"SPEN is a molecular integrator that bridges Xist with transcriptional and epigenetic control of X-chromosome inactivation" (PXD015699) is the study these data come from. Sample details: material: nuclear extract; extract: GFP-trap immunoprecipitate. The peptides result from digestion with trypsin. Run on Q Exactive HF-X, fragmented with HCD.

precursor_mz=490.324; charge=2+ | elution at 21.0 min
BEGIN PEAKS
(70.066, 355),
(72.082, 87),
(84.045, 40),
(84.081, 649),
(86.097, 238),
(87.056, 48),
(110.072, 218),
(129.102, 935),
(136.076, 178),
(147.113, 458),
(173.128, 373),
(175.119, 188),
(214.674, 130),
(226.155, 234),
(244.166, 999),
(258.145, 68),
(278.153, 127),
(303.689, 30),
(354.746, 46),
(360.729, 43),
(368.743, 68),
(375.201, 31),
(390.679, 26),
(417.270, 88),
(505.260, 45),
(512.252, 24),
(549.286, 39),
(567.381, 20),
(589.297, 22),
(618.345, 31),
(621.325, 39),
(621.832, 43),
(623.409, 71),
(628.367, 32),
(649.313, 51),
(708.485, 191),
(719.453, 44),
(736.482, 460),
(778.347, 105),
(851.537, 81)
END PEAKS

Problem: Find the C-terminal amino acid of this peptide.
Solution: K = lysine.

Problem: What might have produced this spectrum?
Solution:
  KQRPLLPK [high, 98%]

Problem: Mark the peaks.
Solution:
- 244.166: y2
- 129.102: y1-18
- 84.081: imm. K-17
- 736.482: b6
- 147.113: y1
- 70.066: imm. P
- 86.097: imm. L/I
- 226.155: y2-18
- 708.485: a6
- 417.270: b7^2
- 851.537: y7
- 368.743: b6^2
- 719.453: b6-17
- 84.045: imm. Q-17
- 303.689: b5-17^2
- 567.381: y5

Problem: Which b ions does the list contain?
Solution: b6 and b7.

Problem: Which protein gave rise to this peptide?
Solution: Protein kinase C binding protein 1 (Zmynd8, Q80Y82), residues 831 to 838.